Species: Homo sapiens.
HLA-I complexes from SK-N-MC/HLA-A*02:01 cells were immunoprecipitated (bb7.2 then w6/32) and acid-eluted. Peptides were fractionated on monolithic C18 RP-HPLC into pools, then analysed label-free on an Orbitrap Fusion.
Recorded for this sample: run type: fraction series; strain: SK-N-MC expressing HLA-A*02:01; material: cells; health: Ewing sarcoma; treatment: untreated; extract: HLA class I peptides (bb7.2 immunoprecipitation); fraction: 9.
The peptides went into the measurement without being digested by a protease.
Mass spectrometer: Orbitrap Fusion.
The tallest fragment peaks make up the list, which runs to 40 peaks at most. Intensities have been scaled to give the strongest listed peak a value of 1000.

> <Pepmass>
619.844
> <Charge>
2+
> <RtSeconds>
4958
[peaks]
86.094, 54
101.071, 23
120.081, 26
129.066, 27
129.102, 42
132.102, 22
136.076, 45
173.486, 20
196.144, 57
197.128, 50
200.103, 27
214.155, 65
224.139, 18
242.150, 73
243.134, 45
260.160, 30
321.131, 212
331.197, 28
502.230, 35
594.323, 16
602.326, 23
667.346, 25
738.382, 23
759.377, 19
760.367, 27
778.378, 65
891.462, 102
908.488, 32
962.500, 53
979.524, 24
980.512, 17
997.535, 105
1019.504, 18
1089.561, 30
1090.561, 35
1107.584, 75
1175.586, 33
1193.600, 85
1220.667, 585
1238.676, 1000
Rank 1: QIYDKFIAQL - 90%
Modified residues: none; Molecular formula: C59H91N13O16; Calculated monoisotopic mass: 1237.6707 Da; Backbone bonds with an ion: 4 of 9; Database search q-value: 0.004; Source protein: Polyamine-modulated factor 1 (PMF1, Q6P1K2); Location: 75-84; Taxon: Homo sapiens; Precursor neutral mass: 1237.673 Da; Residues the ladder does not order: Q1-I2, Y3-I7
Identified fragments: p 1238.68, y8 997.54, b7-NH3 891.46, b9 1107.58, b2 242.15, a2 214.16, b6-NH3 778.38, imm. L/I 86.09, b8-NH3 962.50, y2-NH3 243.13, imm. Y 136.08, b4-H2O 502.23, b9-NH3 1090.56, b7 908.49, y2 260.16, y3 331.20, imm. F 120.08, b8 979.52, a1 101.07, y1 132.10, b2-H2O 224.14, y8-NH3 980.51